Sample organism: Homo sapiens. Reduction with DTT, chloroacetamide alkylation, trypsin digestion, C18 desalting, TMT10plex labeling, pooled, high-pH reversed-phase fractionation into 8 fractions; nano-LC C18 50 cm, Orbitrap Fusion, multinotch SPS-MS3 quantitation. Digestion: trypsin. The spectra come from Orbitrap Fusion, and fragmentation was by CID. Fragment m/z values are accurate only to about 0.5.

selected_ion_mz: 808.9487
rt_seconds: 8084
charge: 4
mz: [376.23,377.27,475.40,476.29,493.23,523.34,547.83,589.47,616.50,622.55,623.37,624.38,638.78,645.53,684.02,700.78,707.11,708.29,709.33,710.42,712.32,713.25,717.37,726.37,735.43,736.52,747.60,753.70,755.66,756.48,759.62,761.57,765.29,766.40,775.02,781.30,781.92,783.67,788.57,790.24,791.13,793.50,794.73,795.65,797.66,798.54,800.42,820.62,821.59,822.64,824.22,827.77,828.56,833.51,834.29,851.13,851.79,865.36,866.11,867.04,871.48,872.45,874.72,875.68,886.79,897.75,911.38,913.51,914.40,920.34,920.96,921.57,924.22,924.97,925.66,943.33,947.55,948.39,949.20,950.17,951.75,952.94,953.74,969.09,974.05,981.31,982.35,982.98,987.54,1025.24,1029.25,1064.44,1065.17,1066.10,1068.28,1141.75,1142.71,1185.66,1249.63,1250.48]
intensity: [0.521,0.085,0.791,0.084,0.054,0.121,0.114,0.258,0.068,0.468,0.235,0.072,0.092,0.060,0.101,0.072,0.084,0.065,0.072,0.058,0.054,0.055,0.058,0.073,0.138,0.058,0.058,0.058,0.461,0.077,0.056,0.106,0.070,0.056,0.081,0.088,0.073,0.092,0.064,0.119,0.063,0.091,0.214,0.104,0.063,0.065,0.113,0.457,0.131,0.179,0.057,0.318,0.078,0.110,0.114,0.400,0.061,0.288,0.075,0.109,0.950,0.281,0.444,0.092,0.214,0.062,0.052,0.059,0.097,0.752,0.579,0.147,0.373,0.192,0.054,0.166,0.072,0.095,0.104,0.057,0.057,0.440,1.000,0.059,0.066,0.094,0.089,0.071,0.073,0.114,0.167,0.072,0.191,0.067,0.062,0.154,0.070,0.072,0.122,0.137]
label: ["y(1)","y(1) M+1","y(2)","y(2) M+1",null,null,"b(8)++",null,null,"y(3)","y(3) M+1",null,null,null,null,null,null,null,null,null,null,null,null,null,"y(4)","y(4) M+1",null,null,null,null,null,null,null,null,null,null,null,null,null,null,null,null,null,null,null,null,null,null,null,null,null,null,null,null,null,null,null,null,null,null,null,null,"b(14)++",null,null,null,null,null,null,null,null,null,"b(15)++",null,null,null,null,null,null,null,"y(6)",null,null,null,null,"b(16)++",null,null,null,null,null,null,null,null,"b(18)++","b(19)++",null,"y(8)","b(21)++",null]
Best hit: [TMT6plex]-SVPNTPLRPNQQSVVNSSFSELFVK[TMT6plex] (confident, 99%)
Mods: a TMT 6/10/11-plex tag on the N-terminus and a TMT 6/10/11-plex tag on K25; Formula: C139[13C]8H236N36[15N]2O43; Explained intensity: 23%; From protein: Thyroid receptor-interacting protein 11 (TRIP11, Q15643); Location: 1842-1866; Precursor neutral mass: 3231.766 Da; Order not fixed by the main ion series: S1-R8, P9-V14, S20-E21